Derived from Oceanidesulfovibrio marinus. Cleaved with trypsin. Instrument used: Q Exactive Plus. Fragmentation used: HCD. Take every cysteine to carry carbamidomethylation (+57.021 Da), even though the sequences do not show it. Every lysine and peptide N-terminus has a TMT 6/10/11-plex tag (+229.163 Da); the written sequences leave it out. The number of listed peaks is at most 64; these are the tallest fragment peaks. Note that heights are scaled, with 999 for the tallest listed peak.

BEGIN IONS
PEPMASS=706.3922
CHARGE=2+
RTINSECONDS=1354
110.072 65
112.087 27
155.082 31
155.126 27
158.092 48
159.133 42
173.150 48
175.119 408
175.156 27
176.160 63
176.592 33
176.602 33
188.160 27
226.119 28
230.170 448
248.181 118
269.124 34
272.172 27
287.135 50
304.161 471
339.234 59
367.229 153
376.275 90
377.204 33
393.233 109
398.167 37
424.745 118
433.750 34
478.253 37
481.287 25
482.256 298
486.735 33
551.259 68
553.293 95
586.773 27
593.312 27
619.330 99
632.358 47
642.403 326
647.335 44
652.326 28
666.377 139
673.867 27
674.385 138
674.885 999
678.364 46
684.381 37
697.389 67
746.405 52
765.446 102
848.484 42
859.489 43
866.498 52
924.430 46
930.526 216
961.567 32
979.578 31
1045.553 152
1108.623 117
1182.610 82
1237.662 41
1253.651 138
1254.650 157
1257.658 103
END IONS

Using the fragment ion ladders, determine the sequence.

The uncharged mass of the precursor at m/z 706.3922 (2+) is 1410.770 Da.

y series | from C-terminus | start H2O + H+ (19.018):
y1 175.119: +156.101 = R
y2 304.161: +129.042 = E
y 647.335: +343.174 = a gap that this step does not resolve
y 746.405: +99.070 = V
y 859.489: +113.084 = L/I
y 930.526: +71.037 = A
y 1045.553: +115.027 = D
Subtract the last y ion from the whole peptide (MH+): 366.22 = H with the terminal +229.16

b series (read from the N-terminus; start 1.007, a proton):
b1 367.229: +366.222 = H with the terminal +229.16
b2 482.256: +115.027 = D
b3 553.293: +71.037 = A
b4 666.377: +113.084 = L/I
b5 765.446: +99.069 = V
b6 866.498: +101.052 = T
b7 979.578: +113.080 = L/I
b8 1108.623: +129.045 = E
b9 1237.662: +129.039 = E
(MH+ - H2O) less the final b ion: 156.10 = R

Match = HDAIVTLEER, mass (calc.) = 1410.767 Da. Note that the steps do not separate L from I.

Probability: 99%
Marked peaks: 110.072 immonium H, 112.087 immonium R-NH3, 158.092 y1-NH3, 175.119 y1, 230.170 cleaved tag, 287.135 y2-NH3, 304.161 y2, 339.234 a1, 367.229 b1, 424.745 b6-H2O^2, 433.750 b6^2, 481.287 b7-H2O^2, 482.256 b2, 553.293 b3, 619.330 b9^2, 647.335 y5, 666.377 b4, 697.389 prec-H2O^2, 746.405 y6, 765.446 b5, 848.484 b6-H2O, 859.489 y7, 866.498 b6, 930.526 y8, 961.567 b7-H2O, 979.578 b7, 1045.553 y9, 1108.623 b8, 1237.662 b9